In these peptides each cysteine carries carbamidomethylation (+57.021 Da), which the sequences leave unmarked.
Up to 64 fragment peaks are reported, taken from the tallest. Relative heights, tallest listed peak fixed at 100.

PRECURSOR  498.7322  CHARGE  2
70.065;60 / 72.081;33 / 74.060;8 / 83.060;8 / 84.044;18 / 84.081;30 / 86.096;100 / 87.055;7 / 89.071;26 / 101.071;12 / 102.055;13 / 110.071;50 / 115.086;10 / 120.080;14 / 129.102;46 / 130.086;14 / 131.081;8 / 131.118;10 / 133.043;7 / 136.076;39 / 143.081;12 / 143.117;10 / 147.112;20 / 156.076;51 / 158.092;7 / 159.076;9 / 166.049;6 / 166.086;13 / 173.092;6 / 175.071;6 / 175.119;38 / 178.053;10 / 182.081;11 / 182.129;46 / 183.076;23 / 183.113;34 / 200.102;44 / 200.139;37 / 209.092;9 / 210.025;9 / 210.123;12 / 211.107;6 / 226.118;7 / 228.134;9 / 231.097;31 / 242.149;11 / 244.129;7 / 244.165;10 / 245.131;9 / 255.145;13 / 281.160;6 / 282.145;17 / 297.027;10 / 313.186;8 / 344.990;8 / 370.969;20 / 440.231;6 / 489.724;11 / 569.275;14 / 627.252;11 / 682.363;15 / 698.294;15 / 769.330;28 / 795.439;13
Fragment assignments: 72.081 [Imm-V], 84.044 [Imm-E-H2O], 101.071 [a1], 102.055 [Imm-E], 133.043 [Imm-C(cam)], 136.076 [Imm-Y], 158.092 [y1-NH3], 175.119 [y1], 200.139 [a2], 210.123 [b2-H2O], 211.107 [b2-NH3], 228.134 [b2], 242.149 [VAA internal], 281.160 [b3-H2O], 282.145 [b3-NH3], 489.724 [parent-H2O(2+)], 627.252 [y4], 698.294 [y5], 769.330 [y6]
Top hit: QVAAEYCR
Assignment confidence: high, 98%
Modified residues: only the fixed ones
Calculated monoisotopic mass: 995.4495 Da
Error: +0.4 ppm
Share of listed intensity explained: 27%
Bond coverage: 4 of 7
Taxon: Mus musculus
Stretches of unproven order: Q1-V2, E5-C7

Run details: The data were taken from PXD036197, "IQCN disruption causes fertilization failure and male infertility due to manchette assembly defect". This sample is of Mus musculus origin. Conditions of this sample: strain: C57BL/6J; material: testis; time: 8 weeks of age; extract: calmodulin immunoprecipitation eluate. Proteins were subjected to digestion with trypsin. Instrument = Q Exactive HF. Where isotope peaks gave a fragment's charge, it was converted to its singly charged m/z.